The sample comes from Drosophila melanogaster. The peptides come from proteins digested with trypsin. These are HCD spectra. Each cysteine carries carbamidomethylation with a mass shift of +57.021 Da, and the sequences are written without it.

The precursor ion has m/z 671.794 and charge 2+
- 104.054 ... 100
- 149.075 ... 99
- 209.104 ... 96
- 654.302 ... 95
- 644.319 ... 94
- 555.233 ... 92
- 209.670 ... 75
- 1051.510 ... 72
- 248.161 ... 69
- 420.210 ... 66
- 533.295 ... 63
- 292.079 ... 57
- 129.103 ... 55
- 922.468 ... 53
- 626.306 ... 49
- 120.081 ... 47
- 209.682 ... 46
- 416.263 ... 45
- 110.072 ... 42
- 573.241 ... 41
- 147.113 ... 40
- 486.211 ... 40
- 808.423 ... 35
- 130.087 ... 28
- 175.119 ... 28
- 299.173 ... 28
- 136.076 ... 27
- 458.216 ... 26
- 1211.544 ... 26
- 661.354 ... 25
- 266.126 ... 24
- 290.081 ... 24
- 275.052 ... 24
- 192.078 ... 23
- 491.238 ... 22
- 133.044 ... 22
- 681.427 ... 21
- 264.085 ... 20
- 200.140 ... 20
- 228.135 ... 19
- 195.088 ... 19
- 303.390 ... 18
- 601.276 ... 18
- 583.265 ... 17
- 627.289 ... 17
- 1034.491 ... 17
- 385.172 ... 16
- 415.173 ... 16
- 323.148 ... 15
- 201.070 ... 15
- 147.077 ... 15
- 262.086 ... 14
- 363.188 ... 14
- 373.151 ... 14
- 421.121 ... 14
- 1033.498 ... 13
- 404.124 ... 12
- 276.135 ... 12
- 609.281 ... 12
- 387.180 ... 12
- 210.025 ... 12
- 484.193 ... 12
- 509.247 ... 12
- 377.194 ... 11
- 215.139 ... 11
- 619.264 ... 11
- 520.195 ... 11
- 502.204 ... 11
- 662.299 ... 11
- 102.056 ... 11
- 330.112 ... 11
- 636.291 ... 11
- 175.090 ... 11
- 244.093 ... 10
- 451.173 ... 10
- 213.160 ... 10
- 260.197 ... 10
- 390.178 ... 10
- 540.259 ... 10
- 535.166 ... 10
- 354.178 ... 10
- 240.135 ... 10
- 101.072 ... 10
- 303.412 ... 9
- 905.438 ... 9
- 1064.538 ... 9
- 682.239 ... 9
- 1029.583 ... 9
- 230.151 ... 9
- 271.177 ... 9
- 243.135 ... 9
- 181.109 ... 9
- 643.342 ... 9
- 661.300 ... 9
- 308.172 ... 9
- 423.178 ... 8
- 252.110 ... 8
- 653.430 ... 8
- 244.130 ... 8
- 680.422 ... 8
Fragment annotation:
- immonium Q, 101.072
- immonium E, 102.056
- immonium M, 104.054
- immonium F, 120.081
- y1-H2O, 129.103
- y1-NH3, 130.087
- immonium C(cam), 133.044
- y1, 147.113
- y2-H2O, 230.151
- y2, 248.161
- a2, 264.085
- b2, 292.079
- QLG internal, 299.173
- y3, 363.188
- NFQ internal, 390.178
- CEN internal, 404.124
- y4, 420.210
- b3, 421.121
- y5, 533.295
- b4, 535.166
- y6-H2O, 643.342
- y6, 661.354
- b5, 682.239
- y7, 808.423
- y8-NH3, 905.438
- y8, 922.468
- y9-H2O, 1033.498
- y9-NH3, 1034.491
- y9, 1051.510
- y10, 1211.544
Rank 1: MCENFQLGDTK
Assignment confidence: 0.99
Lower-ranked matches: none close
Elemental formula: C55H87N15O20S2; Intensity explained: 37%; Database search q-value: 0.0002; Species: Drosophila melanogaster; Precursor neutral mass: 1341.573 Da; Residues the ladder does not order: none